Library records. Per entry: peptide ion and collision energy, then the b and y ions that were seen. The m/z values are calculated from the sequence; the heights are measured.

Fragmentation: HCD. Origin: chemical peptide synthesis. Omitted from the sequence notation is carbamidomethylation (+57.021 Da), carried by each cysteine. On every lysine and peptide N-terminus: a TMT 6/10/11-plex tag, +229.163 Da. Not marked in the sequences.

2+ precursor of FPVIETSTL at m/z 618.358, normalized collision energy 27
132.102:10 y1 | 233.150:55 y2 | 320.182:11 y3 | 377.239:12 b1
421.229:7 y4 | 573.360:66 b3 | 686.444:88 b4 | 815.486:100 b5
916.534:65 b6 | 1003.566:44 b7

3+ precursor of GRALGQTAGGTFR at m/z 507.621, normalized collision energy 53
175.119:100 y1 | 212.121:1 y3²⁺ | 222.150:46 b2²⁺ | 257.669:5 b3²⁺
287.192:20 b1 | 314.211:2 b4²⁺ | 322.187:17 y2 | 342.721:13 b5²⁺
355.185:1 y7²⁺ | 406.751:19 b6²⁺ | 423.235:3 y3 | 457.274:18 b7²⁺
480.257:6 y4 | 492.793:9 b8²⁺ | 514.330:2 b3 | 521.304:13 b9²⁺
537.278:27 y5 | 549.815:3 b10²⁺ | 608.315:16 y6 | 684.435:7 b5
709.363:7 y7 | 812.494:2 b6 | 837.421:1 y8 | 894.443:5 y9
913.542:1 b7 | 1007.527:2 y10 | 1078.564:1 y11

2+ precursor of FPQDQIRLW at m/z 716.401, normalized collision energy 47
205.097:16 y1 | 318.181:11 y2 | 377.239:100 b1 | 474.282:21 y3
557.814:3 b7²⁺ | 587.366:9 y4 | 602.350:23 b3 | 715.425:51 y5
717.377:69 b4 | 830.452:9 y6 | 845.435:21 b5 | 958.520:12 b6
1055.563:24 y8

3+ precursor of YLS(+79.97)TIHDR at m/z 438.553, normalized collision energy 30
175.119:19 y1 | 214.106:65 y3²⁺ | 270.648:8 y4²⁺ | 290.146:24 y2
321.172:2 y5²⁺ | 393.234:18 b1 | 427.205:100 y3 | 506.318:7 b2
540.289:16 y4

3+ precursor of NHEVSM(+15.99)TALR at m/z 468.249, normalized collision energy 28
175.119:6 y1 | 241.140:22 b2²⁺ | 288.203:3 y2 | 305.661:100 b3²⁺
344.213:9 b1 | 347.681:3 y6²⁺ | 355.195:31 b4²⁺ | 359.240:6 y3
398.711:11 b5²⁺ | 460.288:17 y4 | 472.229:2 b6²⁺ | 481.272:36 b2
522.753:2 b7²⁺ | 607.323:8 y5 | 610.315:17 b3 | 694.355:31 y6
709.383:5 b4 | 793.424:12 y7 | 922.466:2 y8

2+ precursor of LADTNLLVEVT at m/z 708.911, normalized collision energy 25
120.066:10 y1 | 219.134:24 y2 | 348.177:12 y3 | 447.245:5 y4
529.318:5 b3 | 744.409:39 b5 | 857.493:100 b6 | 970.577:90 b7
1069.646:49 b8 | 1198.688:41 b9

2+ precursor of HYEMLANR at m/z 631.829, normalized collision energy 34
175.119:85 y1 | 289.162:6 y2 | 360.199:10 y3 | 367.229:76 b1
395.691:42 b4²⁺ | 452.233:17 b5²⁺ | 473.283:7 y4 | 487.752:4 b6²⁺
530.292:25 b2 | 544.773:3 b7²⁺ | 604.324:52 y5 | 659.335:61 b3
733.366:35 y6 | 790.376:56 b4 | 896.429:100 y7 | 903.460:45 b5
974.497:26 b6 | 1088.540:40 b7